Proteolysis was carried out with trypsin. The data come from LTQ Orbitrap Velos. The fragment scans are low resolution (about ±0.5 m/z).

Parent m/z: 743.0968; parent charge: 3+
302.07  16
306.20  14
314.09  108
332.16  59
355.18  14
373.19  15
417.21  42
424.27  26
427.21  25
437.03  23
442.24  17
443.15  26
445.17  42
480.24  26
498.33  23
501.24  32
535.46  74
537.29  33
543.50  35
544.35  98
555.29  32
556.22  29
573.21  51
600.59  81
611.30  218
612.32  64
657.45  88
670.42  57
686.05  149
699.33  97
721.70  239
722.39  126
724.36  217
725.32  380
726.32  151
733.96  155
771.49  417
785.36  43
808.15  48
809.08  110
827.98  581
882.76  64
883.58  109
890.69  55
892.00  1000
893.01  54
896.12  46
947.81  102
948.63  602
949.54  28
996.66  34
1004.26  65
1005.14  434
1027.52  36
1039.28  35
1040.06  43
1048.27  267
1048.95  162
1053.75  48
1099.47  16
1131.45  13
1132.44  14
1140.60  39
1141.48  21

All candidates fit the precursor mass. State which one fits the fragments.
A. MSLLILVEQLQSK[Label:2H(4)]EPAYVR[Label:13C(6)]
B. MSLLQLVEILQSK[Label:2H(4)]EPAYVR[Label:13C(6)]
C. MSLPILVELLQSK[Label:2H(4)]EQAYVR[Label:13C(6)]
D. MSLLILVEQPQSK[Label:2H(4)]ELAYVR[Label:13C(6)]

(B)
Counting the matched b and y ions gives 17 for A, 24 for B, 9 for C and 11 for D.

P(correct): 99%
Annotated peaks: 314.09 is b3-H2O+ | 332.16 is b3+ | 427.21 is b4-H2O+ | 443.15 is y3+ | 445.17 is b4+ | 480.24 is y8++ | 544.35 is y9++ | 555.29 is b5-H2O+ | 573.21 is b5+ | 611.30 is y5+ | 612.32 is y5+ iso1 | 657.45 is y11++ | 721.70 is y12++ | 771.49 is y13++ | 785.36 is b7+ | 809.08 is b14++ | 827.98 is y14++ | 892.00 is y15++ | 948.63 is y16++ | 1005.14 is y17++ | 1027.52 is b9+ | 1048.95 is y18++ | 1140.60 is b10+ | 1141.48 is b10+ iso1